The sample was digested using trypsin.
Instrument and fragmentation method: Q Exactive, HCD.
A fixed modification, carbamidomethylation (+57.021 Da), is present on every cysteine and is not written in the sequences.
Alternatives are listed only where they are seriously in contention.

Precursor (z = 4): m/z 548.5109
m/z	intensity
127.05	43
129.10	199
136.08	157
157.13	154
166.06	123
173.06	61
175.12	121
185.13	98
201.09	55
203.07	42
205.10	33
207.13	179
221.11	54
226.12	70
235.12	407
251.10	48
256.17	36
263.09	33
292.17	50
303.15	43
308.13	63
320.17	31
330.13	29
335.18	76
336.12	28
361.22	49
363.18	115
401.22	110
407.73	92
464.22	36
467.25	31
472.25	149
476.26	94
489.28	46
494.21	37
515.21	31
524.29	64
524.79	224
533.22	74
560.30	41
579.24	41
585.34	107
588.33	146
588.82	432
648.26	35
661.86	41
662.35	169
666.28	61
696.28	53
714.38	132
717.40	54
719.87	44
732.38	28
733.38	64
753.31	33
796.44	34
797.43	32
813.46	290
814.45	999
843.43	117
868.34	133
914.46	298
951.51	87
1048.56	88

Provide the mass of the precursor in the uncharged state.
The value is 2190.014 Da, the product of (m/z − 1.00728) and 4.

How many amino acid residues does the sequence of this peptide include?
20 residues in total.

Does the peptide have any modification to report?
Yes, the peptide has deamidation on Q15.

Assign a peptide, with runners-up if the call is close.
GDYKDSSDFGAPHPQ[Deamidated]VQSVR
Confidence in the match: 95%

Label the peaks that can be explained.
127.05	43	?
129.10	199	?
136.08	157	imm. Y
157.13	154	?
166.06	123	?
173.06	61	b2
175.12	121	y1
185.13	98	?
201.09	55	?
203.07	42	int DS
205.10	33	int FG
207.13	179	int PH-CO
221.11	54	?
226.12	70	int GAP
235.12	407	int PH
251.10	48	?
256.17	36	?
263.09	33	?
292.17	50	int YK
303.15	43	?
308.13	63	a3
320.17	31	?
330.13	29	?
335.18	76	?
336.12	28	b3
361.22	49	y3
363.18	115	int GAPH
401.22	110	?
407.73	92	y7++
464.22	36	b4
467.25	31	y8-H2O++
472.25	149	y4-NH3
476.26	94	y8++
489.28	46	y4
494.21	37	?
515.21	31	?
524.29	64	?
524.79	224	y9++
533.22	74	?
560.30	41	y10++
579.24	41	b5
585.34	107	?
588.33	146	?
588.82	432	y11++
648.26	35	b6-H2O
661.86	41	?
662.35	169	y12++
666.28	61	b6
696.28	53	?
714.38	132	?
717.40	54	y6
719.87	44	y13++
732.38	28	?
733.38	64	?
753.31	33	b7
796.44	34	y7-H2O
797.43	32	y7-NH3
813.46	290	?
814.45	999	y7
843.43	117	?
868.34	133	b8
914.46	298	?
951.51	87	y8
1048.56	88	y9

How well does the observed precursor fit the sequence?
The calculated value is m/z 548.5067, and the resulting error is +7.6 ppm.

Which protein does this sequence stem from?
Beta-crystallin B2 (CRYBB2, P43320), residues 169 to 188.

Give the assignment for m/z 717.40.
m/z 717.40 is assigned as y6, that is, the last 6 residues (QVQSVR), charge 1+.

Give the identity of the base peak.
That's y7 at m/z 814.45, in other words the last 7 residues (PQVQSVR), charge 1+.